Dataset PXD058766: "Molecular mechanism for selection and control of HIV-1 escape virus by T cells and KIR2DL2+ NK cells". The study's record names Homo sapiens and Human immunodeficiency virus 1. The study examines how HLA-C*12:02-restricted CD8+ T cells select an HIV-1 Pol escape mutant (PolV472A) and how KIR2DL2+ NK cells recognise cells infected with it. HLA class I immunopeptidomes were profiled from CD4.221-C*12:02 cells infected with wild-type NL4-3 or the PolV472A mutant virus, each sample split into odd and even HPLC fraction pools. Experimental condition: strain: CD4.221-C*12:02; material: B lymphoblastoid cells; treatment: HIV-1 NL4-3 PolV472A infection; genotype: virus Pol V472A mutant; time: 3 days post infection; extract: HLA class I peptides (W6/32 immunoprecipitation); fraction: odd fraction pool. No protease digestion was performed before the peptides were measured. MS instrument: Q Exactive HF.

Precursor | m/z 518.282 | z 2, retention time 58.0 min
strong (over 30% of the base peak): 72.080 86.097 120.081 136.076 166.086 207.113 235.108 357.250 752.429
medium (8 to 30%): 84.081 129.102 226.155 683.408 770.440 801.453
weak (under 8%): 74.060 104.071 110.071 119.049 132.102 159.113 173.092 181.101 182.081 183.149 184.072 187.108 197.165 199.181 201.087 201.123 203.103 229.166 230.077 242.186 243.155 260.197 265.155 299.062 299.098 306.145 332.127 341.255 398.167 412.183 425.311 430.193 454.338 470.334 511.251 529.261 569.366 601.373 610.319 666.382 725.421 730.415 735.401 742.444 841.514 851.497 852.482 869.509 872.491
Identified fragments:
- y1+, 132.102
- y2+, 260.197
- y3+, 357.250
- y4+, 470.334
- y5+, 601.373
- y6+, 730.415
- y7+, 801.453
- y8+, 872.491
- b2+, 235.108
- b3+, 306.145
- a2+, 207.113
- int AEM, 332.127
- imm K-NH3, 84.081
- imm L/I, 86.097
- imm Y, 136.076
Possible peptides:
#1 YAAEMIPKL, 99%
Modified residues: none
Calculated monoisotopic mass: 1034.5471 Da
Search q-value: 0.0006
Taxon: Homo sapiens
Residues the ladder does not order: none
Probable second peptide in the scan: KIVLDNSVF/2 at m/z 517.80, with y1+ 166.086, b2+ 242.186, y2+ 265.155, b3+ 341.255, b4+ 454.338, b5+ 569.366, b6+ 683.408, b7+ 770.440, b8+ 869.509